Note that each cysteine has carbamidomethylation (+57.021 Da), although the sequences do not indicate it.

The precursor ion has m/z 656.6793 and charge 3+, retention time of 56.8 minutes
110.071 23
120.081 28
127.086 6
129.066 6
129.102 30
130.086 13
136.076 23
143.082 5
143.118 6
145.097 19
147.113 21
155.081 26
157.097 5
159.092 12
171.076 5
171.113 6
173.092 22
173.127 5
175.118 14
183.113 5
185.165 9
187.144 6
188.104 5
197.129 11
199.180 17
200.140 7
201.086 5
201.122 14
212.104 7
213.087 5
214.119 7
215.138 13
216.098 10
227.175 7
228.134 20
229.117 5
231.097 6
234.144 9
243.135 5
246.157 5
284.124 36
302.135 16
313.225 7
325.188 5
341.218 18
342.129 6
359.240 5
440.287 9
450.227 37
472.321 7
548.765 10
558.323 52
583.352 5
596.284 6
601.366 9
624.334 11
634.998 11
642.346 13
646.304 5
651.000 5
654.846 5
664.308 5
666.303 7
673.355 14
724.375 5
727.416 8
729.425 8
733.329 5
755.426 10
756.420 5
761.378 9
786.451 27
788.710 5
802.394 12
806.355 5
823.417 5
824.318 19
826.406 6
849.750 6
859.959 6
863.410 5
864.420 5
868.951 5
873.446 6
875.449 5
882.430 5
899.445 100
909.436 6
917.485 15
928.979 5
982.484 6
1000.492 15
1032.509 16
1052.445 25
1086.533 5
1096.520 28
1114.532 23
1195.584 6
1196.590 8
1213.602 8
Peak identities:
mz,ion
147.11,y1
234.14,y2
558.32,y5
673.36,y6
802.39,y7
899.45,y8
450.23,y8 2+
1000.49,y9
1114.53,y10
1213.60,y11
173.09,b2
302.14,b3
642.35,b7
755.43,b8
129.10,y1-H2O
130.09,y1-NH3
982.48,y9-H2O
1096.52,y10-H2O
548.77,y10-H2O 2+
1195.58,y11-H2O
654.85,y12-H2O 2+
155.08,b2-H2O
284.12,b3-H2O
624.33,b7-H2O
145.10,a2
651.00,precursor-NH3 3+
143.12,int(IG-CO)
171.11,int(IG)
173.13,int(LS-CO)
183.11,int(LS-H2O)
188.10,int(NT-CO)
199.18,int(IL-CO)
200.14,int(NL-CO)
201.12,int(LS)
212.10,int(PN)
213.09,int(DP)
214.12,int(VN)
215.14,int(EI-CO)
216.10,int(NT)
227.18,int(IL)
228.13,int(NL)
231.10,int(TE)
243.14,int(EI)
325.19,int(PNL)
341.22,int(IGGI)
342.13,int(PED)
440.29,int(ILVN)
666.30,int(PEDPNL)
1196.59,y11-H2O isotope
Top candidate: ATEIGGILVNTPEDPNLSK - high
Mods: none
Molecular formula: C85H142N22O31
Share of listed intensity explained: 62%
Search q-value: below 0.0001
Protein's organism: Mus musculus
Observed mass: 1967.016 Da
Order taken from the database: A1-T2, I4-I7, P15-L17
Probably co-isolated: ADRFSSCIDMGQELLAR/3 at m/z 656.98, with y1 175.12, y2 246.16, y3 359.24, y4 472.32, y5 601.37, b6 664.31, y6 729.43, y7 786.45, y8 917.49, y9 1032.51, b9 1052.45

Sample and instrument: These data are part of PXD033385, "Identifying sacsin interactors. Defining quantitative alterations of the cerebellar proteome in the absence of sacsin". Species in the dataset: Homo sapiens and Mus musculus. Conditions of this sample: strain: C57BL/6; material: cerebellum; genotype: Sacs knockout; extract: whole tissue lysate (8 M urea); method: Orbitrap Exploris 480. Proteolysis: trypsin. The spectra were recorded with HCD fragmentation.